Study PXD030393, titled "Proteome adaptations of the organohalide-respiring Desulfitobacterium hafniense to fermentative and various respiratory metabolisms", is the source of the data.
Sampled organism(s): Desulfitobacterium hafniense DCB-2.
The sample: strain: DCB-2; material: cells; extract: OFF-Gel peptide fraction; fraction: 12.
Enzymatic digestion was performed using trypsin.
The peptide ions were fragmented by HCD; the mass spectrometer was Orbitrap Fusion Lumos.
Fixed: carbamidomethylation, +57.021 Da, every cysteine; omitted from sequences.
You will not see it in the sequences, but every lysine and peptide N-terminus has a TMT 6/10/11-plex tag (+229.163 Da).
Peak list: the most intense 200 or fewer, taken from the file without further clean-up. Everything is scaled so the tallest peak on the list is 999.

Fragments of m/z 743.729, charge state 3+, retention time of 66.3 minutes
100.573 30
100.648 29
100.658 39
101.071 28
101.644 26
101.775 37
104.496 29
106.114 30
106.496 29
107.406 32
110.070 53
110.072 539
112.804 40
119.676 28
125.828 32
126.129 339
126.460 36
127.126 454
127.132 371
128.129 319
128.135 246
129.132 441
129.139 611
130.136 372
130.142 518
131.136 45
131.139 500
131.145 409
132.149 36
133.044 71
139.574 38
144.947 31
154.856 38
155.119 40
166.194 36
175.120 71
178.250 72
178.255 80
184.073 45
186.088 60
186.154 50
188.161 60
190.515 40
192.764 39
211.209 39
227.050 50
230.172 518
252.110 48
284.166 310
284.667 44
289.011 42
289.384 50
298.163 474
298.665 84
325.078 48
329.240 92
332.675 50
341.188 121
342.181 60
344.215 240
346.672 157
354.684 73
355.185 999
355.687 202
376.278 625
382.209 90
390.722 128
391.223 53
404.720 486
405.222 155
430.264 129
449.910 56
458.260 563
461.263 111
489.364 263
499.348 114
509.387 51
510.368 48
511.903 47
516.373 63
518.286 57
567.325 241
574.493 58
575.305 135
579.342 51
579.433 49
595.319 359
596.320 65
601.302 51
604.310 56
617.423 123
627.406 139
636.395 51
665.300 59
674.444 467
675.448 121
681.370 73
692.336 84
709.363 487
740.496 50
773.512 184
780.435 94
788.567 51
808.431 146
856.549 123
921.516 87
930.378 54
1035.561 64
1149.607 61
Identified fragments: 101.07 (imm. Q), 110.07 (imm. H), 126.13 (tag reporter), 127.13 (tag reporter), 127.13 (tag reporter), 128.13 (tag reporter), 128.14 (tag reporter), 129.13 (tag reporter), 129.14 (tag reporter), 130.14 (tag reporter), 130.14 (tag reporter), 131.14 (tag reporter), 131.14 (tag reporter), 131.15 (tag reporter), 132.15 (tag reporter 13C), 133.04 (imm. C(cam)), 186.09 (internal GQ), 230.17 (tag ion), 252.11 (internal NH), 298.16 (b3 2+), 298.67 (b3 2+ 13C), 342.18 (internal LNN), 344.22 (b1), 346.67 (b4-NH3 2+), 355.19 (b4 2+), 355.69 (b4 2+ 13C), 376.28 (y1), 404.72 (b5 2+), 405.22 (b5 2+ 13C), 430.26 (a2), 458.26 (b2), 461.26 (b6 2+), 489.36 (y2), 518.29 (b7 2+), 567.33 (a3), 575.31 (b8 2+), 595.32 (b3), 596.32 (b3 13C), 617.42 (y3), 674.44 (y4), 675.45 (y4 13C), 681.37 (a4), 692.34 (b4-NH3), 709.36 (b4), 773.51 (y5), 780.44 (a5), 808.43 (b5), 856.55 (y6-CH4SO), 921.52 (b6), 1035.56 (b7), 1149.61 (b8)
Putative IDs:
1. NNHNVLNNCM(+15.99)VGQIK (99%)
Monoisotopic mass: 2228.1560 Da
Matched intensity: 80%
Bond coverage: 13 of 14
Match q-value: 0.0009
Organism: Desulfitobacterium hafniense
Neutral mass: 2228.165 Da
Termini: one end was not made by the enzyme